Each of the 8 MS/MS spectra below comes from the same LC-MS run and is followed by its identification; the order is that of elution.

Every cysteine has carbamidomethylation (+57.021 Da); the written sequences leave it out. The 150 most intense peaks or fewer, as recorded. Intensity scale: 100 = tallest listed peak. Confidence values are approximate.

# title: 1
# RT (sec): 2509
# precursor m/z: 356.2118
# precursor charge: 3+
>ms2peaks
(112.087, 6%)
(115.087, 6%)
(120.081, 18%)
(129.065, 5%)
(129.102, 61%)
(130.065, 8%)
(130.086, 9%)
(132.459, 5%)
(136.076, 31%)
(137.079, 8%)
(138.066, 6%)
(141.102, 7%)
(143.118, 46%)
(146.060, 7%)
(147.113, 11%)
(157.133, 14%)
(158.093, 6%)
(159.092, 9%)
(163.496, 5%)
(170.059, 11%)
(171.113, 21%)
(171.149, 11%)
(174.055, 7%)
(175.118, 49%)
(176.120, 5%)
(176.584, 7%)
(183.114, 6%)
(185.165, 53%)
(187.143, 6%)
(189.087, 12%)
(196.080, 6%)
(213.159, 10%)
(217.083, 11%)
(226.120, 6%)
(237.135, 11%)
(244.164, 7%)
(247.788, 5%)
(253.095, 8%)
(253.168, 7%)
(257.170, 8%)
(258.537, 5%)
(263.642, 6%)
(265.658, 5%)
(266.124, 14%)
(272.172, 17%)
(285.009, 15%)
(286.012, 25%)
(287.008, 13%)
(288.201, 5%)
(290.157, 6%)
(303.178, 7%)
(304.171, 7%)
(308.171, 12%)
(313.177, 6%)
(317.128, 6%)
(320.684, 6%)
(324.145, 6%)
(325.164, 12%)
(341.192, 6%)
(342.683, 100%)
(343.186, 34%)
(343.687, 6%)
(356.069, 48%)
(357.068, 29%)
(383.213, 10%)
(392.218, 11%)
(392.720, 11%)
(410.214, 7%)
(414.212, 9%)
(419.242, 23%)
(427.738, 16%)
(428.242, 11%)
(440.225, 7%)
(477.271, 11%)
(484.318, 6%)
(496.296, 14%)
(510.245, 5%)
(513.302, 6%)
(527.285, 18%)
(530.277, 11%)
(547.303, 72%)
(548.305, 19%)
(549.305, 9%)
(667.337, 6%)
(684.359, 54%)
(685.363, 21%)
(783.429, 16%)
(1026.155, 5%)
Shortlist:
1. LVAVHQMIR	0.99
PTMs: none
Fragment assignments:
ion	m/z
y1 +R	175.118
y2 +I	288.201
y3 +M	419.242
y4 +Q	547.303
y5 +H	684.359
y5(2+)	342.683
y6 +V	783.429
y6(2+)	392.218
y7(2+) +A	427.738
y8(2+) +V	477.271
b2 +LV	213.159
y1-NH3	158.093
y4-NH3	530.277
y5-NH3	667.337
a2	185.165
int. AVH	308.171
int. HQMI	510.245
immonium R-NH3	112.087
y1+i	176.120
y5(2+)+i	343.186
y5(2+)+2i	343.687
y6(2+)+i	392.720
y7(2+)+i	428.242
y4+i	548.305
y4+2i	549.305
y5+i	685.363

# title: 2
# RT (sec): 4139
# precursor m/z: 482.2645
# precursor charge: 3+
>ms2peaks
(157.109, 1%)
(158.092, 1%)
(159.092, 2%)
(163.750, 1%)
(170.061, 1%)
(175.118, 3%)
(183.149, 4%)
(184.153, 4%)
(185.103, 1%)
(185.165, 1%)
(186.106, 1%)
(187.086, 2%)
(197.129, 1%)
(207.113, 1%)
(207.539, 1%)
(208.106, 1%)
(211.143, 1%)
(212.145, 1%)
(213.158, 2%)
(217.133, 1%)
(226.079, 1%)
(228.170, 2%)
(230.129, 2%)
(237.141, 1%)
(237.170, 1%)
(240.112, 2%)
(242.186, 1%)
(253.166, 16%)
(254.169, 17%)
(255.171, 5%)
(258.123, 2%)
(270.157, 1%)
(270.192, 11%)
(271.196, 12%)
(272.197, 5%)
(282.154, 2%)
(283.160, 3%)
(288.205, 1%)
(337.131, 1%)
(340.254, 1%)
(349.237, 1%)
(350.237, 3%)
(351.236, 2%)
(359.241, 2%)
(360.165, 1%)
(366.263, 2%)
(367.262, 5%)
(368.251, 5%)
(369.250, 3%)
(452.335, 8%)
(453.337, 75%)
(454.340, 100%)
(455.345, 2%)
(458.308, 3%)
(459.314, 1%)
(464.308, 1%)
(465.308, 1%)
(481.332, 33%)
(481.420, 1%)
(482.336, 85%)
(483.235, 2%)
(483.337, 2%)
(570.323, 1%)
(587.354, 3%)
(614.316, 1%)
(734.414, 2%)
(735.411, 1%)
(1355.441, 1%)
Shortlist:
1. LKENEPFEVALR	0.90
PTMs: none
Fragment assignments:
ion	m/z
y1 +R	175.118
y2 +L	288.205
y3 +A	359.241
y4 +V	458.308
y5 +E	587.354
y6 +F	734.414
b2 +LK	242.186
b5 +ENE	614.316
y1-H2O	157.109
y1-NH3	158.092
y2-H2O	270.192
y5-NH3	570.323
y4+i	459.314
y6+i	735.411

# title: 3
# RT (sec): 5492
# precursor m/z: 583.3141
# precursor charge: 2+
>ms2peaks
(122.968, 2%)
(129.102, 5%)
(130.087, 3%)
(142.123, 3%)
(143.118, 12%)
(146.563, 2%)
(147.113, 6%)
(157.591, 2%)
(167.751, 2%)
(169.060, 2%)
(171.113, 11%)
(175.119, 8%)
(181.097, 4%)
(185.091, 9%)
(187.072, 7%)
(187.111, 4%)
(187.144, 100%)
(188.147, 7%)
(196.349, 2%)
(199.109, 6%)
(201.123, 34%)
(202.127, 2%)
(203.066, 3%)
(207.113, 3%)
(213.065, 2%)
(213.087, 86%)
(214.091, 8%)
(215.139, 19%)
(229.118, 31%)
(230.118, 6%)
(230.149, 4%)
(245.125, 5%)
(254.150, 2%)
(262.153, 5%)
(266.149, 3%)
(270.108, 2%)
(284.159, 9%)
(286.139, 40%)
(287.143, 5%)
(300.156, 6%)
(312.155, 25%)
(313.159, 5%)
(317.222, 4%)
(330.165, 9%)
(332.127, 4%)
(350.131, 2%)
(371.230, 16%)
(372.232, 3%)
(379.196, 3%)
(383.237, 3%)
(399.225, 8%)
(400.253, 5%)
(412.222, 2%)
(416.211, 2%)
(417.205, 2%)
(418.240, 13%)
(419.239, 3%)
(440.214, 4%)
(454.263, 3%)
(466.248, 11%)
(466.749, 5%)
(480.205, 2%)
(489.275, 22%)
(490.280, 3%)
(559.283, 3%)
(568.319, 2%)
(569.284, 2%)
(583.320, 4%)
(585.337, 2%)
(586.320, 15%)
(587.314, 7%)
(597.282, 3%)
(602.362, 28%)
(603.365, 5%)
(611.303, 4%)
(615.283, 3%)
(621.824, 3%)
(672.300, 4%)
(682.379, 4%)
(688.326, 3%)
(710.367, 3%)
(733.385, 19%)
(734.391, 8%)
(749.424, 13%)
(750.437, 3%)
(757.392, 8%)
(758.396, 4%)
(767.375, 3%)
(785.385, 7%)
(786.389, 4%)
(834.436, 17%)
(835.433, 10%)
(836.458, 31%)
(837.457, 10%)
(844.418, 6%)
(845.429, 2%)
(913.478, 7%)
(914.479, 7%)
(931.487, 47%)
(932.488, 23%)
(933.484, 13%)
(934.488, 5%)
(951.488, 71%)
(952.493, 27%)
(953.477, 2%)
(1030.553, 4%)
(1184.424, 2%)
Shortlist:
1. TLDSFLAGVSR	0.99
PTMs: none
Fragment assignments:
ion	m/z
y1 +R	175.119
y2 +S	262.153
y4 +GV	418.240
y5 +A	489.275
y6 +L	602.362
y7 +F	749.424
y8 +S	836.458
y9 +D	951.488
b2 +TL	215.139
b3 +D	330.165
b4 +S	417.205
y2-NH3	245.125
y6-NH3	585.337
b3-H2O	312.155
a2	187.144
a2+i	188.147
b3-H2O+i	313.159
y4+i	419.239
y5+i	490.280
y6+i	603.365
y8+i	837.457
y9+i	952.493

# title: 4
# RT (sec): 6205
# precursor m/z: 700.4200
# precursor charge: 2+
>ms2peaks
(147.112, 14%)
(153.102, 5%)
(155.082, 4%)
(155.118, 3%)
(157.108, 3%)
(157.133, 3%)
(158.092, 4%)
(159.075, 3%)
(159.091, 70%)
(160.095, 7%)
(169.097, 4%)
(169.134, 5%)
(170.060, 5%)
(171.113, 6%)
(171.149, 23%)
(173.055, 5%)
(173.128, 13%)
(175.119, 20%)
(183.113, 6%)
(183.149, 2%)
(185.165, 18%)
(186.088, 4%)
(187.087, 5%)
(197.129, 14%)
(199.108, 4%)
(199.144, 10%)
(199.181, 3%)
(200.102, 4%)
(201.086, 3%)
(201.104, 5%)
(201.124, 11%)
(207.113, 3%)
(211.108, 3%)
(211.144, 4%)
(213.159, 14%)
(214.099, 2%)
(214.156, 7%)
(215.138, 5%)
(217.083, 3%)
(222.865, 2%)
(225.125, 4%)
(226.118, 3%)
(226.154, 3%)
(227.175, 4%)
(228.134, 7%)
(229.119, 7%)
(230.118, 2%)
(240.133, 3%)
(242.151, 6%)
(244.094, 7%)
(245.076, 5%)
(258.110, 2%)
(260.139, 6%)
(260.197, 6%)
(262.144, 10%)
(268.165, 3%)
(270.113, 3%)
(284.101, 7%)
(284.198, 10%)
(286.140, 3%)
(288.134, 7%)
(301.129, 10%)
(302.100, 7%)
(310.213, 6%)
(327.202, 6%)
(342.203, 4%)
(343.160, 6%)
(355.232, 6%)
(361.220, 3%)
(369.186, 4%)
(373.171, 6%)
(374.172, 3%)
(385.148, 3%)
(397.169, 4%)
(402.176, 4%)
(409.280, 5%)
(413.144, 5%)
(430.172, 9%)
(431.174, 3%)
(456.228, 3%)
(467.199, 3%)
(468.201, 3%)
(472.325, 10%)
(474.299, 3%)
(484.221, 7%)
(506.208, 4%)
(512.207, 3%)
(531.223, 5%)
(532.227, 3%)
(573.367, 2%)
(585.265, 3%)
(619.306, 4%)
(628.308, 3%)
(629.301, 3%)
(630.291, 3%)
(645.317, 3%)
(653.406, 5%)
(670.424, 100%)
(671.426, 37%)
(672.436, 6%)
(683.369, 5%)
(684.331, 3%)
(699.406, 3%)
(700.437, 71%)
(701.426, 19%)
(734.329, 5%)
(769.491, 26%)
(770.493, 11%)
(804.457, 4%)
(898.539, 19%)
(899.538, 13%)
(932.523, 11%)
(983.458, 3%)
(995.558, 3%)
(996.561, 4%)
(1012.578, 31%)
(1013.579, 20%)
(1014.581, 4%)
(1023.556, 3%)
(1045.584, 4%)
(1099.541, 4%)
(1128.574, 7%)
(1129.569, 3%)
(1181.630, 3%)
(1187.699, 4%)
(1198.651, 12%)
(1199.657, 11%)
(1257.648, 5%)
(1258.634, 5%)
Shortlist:
1. IVAALGAGCTLILK	0.90
PTMs: only the fixed ones
Fragment assignments:
ion	m/z
y1 +K	147.112
y2 +L	260.197
y7	804.457
y9 +GA	932.523
y12 +AAL	1187.699
b2 +IV	213.159
b3 +A	284.198
b4 +A	355.232
b8	653.406
a2	185.165

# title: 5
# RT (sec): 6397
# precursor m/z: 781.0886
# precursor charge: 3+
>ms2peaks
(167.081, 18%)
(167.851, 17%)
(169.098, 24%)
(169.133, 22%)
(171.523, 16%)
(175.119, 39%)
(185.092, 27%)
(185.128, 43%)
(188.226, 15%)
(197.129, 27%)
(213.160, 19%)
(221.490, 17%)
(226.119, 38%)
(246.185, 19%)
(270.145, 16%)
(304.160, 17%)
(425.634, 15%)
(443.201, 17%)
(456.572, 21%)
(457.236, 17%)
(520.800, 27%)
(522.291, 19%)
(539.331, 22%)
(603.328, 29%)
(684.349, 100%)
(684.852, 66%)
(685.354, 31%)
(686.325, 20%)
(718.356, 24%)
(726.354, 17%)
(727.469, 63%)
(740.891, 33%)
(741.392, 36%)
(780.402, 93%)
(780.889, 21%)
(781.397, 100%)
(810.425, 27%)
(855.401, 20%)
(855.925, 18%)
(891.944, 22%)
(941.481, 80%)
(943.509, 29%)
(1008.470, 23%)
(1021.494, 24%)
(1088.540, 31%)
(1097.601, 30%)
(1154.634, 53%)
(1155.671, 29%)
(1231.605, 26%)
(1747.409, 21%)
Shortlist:
1. AIADKPDVMFVGGPSEPTALVVK	0.90
PTMs: none
Fragment assignments:
ion	m/z
y2 +VK	246.185
y7	727.469
y10(2+) +PSE	520.800
y11 +G	1097.601
y12 +G	1154.634
b2 +AI	185.128
b8	810.425
b9 +M	941.481
b10 +F	1088.540
int. PTA	270.145

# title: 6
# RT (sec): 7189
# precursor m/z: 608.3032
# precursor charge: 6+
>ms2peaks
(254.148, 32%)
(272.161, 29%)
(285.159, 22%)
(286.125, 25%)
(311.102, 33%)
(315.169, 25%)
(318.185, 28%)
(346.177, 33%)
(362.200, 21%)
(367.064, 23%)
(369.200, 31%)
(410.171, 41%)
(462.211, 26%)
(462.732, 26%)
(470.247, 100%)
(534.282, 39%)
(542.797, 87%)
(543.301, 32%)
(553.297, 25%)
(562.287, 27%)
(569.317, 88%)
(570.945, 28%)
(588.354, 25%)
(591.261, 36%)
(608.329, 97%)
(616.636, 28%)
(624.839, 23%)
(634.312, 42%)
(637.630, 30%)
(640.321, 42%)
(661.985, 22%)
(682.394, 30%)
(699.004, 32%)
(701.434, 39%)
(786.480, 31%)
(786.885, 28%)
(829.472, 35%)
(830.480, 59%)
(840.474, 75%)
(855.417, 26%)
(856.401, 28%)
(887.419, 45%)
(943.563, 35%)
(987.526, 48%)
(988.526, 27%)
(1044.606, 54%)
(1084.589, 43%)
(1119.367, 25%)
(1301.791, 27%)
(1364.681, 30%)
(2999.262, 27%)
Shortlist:
1. M[+15.9949]YVPAHFEESRPEALHALMTAYPFGTLVTHGR	0.90
PTMs: oxidation on M1
Fragment assignments:
ion	m/z
y3 +HGR	369.200
y4 +T	470.247
y5 +V	569.317
y5(2+)	285.159
y6 +L	682.394
y8 +GT	840.474
y9 +F	987.526
y10 +P	1084.589
y10(2+)	542.797
y10(3+)	362.200
b2 +M[+15.9949]Y	311.102
b3 +V	410.171
b15(2+)	887.419
b16(3+) +H	637.630
b18(3+) +AL	699.004
y10-NH3(2+)	534.282
b3-CH4SO	346.177
int. GTL-H2O	254.148
int. GTL	272.161
y10(2+)+i	543.301
y9+i	988.526

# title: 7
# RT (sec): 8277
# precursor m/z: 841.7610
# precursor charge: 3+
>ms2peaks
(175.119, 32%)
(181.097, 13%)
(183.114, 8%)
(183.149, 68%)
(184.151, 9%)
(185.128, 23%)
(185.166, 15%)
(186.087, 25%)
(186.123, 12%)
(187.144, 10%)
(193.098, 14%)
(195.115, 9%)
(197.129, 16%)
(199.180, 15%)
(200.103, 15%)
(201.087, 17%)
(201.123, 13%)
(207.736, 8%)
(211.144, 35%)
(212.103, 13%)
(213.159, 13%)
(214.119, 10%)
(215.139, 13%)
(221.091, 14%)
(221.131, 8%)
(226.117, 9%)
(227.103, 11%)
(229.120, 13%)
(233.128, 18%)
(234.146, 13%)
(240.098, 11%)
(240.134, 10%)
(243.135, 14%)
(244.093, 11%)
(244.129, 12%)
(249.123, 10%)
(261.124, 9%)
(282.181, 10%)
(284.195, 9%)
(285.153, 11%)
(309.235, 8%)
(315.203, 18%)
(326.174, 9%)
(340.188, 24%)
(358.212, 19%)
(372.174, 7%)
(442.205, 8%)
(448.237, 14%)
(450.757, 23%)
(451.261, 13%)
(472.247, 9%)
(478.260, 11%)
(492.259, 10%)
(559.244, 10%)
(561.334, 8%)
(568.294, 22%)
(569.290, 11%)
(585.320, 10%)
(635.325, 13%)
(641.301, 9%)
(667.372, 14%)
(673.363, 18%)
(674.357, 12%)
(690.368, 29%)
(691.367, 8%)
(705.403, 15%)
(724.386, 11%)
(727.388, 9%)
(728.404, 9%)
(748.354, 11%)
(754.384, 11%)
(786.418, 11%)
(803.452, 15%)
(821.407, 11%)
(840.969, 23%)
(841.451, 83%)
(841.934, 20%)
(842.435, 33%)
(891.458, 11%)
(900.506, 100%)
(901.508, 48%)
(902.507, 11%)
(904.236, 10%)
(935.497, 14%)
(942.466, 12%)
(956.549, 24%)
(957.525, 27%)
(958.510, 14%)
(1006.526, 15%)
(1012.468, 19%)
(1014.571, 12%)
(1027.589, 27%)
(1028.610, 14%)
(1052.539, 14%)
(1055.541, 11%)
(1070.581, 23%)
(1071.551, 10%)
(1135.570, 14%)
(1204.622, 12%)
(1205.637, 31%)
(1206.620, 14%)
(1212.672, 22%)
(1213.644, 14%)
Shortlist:
1. IAPIFYNTM[+15.9949]EDAGALPIELDVSK	0.90
PTMs: oxidation on M9
Fragment assignments:
ion	m/z
y2 +SK	234.146
y4 +DV	448.237
y5 +L	561.334
y6 +E	690.368
y7 +I	803.452
y8 +P	900.506
y8(2+)	450.757
y12	1212.672
b2 +IA	185.128
b3 +P	282.181
b6 +IFY	705.403
y3-H2O	315.203
y7-NH3	786.418
int. AGA	200.103
int. DAG	244.093
int. PIE	340.188
int. PIF	358.212
int. PIELDV	667.372
y8(2+)+i	451.261
y6+i	691.367
y8+i	901.508
y8+2i	902.507

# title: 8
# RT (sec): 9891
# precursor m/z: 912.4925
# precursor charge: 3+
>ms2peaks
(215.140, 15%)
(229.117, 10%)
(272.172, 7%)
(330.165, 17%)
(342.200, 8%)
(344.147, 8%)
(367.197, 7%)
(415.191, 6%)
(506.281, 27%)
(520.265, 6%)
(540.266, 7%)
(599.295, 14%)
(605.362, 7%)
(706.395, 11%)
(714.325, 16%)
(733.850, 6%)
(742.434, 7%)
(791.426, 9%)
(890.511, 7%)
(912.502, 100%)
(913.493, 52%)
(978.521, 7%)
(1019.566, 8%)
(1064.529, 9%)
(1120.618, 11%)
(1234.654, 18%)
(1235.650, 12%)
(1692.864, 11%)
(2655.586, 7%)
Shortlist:
1. TLDLDLLLFGAESINTEALTVPHPR	0.90
PTMs: none
Fragment assignments:
ion	m/z
y2 +PR	272.172
y4 +PH	506.281
y5 +V	605.362
y6 +T	706.395
y8 +AL	890.511
y9 +E	1019.566
y10 +T	1120.618
y11 +N	1234.654
b2 +TL	215.140
b3 +D	330.165
b5-H2O	540.266
int. LD	229.117
int. LDL	342.200
int. DLD	344.147
y11+i	1235.650

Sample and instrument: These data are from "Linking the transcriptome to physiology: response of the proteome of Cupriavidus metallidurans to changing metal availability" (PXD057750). Sample organism: Cupriavidus metallidurans CH34. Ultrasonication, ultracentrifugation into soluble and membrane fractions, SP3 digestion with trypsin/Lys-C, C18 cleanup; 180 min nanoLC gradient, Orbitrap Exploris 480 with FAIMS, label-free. Recorded for this sample: medium: Tris-buffered mineral salt medium with sodium gluconate. The enzyme used for digestion was trypsin. Tandem mass spectra were obtained on Orbitrap Exploris 480 by means of HCD fragmentation.